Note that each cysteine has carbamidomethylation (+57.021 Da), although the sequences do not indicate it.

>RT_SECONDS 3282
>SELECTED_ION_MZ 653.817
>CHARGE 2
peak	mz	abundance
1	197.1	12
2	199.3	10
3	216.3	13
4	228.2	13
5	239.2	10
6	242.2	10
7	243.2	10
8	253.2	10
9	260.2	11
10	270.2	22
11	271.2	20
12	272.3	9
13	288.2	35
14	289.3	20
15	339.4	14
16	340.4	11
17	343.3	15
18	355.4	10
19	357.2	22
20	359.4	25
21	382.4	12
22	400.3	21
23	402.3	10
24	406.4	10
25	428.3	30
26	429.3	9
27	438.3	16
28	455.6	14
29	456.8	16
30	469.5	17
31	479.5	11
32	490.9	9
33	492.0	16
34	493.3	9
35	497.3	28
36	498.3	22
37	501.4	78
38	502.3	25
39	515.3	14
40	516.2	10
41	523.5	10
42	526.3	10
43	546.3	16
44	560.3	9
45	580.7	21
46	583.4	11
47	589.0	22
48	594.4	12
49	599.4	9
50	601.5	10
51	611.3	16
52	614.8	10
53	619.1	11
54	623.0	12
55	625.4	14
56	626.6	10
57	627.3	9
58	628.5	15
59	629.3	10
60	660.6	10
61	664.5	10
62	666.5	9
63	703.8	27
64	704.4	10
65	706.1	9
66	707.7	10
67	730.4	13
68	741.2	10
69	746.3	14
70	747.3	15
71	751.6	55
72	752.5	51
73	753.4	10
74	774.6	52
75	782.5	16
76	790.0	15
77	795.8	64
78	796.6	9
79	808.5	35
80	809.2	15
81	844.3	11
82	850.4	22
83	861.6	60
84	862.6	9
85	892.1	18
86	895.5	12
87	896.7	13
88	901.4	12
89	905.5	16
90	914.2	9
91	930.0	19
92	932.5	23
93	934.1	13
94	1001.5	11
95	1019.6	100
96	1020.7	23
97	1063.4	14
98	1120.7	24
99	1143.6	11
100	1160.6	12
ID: WTSASMPWAAAK (almost certain)
Mods: none
Calculated mass: 1305.6176 Da
Intensity explained: 30%
Cleavages seen: 8 of 11
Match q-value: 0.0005
Peak labels:
260.2: a2
270.2: b2-H2O
288.2: b2
357.2: b3-H2O
428.3: b4-H2O
429.3: b4-H2O iso1
501.4: y10-H2O 2+
515.3: b5-H2O
546.3: y5
664.5: b6
774.6: y7
861.6: y8
862.6: y8 iso1
932.5: y9
1019.6: y10
1020.7: y10 iso1
1120.7: y11
1160.6: b11

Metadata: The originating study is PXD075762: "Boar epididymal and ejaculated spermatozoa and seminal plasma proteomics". Material from Sus scrofa domesticus was analysed. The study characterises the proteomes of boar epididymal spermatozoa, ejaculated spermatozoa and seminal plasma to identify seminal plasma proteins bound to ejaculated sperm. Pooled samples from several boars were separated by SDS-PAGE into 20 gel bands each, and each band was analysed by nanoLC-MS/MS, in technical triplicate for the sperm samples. Sample details: strain: Pietrain; material: epididymal spermatozoa; health: mature fertile; fraction: gel band 17; extract: SDS extraction, SDS-PAGE in-gel tryptic digest. Proteins were subjected to digestion with trypsin. Recorded with CID fragmentation (instrument: LTQ Orbitrap Velos). The fragment scans are low resolution (about ±0.5 m/z).